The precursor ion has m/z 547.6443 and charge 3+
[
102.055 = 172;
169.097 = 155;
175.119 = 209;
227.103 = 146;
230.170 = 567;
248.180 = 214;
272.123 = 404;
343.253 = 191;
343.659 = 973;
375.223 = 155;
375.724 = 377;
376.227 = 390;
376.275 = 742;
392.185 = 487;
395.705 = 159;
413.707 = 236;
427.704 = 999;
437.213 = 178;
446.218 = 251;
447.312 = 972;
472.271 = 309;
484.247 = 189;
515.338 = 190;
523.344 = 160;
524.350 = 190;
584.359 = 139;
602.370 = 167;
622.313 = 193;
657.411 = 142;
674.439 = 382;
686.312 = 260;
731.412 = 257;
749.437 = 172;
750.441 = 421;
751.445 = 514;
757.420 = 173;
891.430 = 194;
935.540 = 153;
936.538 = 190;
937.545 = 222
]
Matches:
* (+229.16)-GHM(+15.99)DPALQVAK(+229.16) (prob. 0.99)
Mods: a TMT 6/10/11-plex tag on the N-terminus, oxidation on M3 and a TMT 6/10/11-plex tag on K11
Molecular formula: C66[13C]8H123N17[15N]2O20S
Calculated monoisotopic mass: 1639.9122 Da
Precursor mass error: -0.7 ppm
Share of listed intensity explained: 48%
Bonds covered: 6 of 10
Annotated peaks: internal PA (169.10); intact tag (230.17); b4^2 (343.66); y1 (376.28); b5^2 (392.19); b6^2 (427.70); y2 (447.31); b7^2 (484.25); b4-64 (622.31); y4-17 (657.41); y4 (674.44); b4 (686.31)

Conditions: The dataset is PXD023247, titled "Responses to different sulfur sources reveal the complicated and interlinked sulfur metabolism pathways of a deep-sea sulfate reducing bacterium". Organism of origin: Oceanidesulfovibrio marinus. Experimental condition: run type: fraction series; strain: CS1; material: cells. Proteins were proteolysed with trypsin. Instrument: Q Exactive Plus (fragmentation by HCD).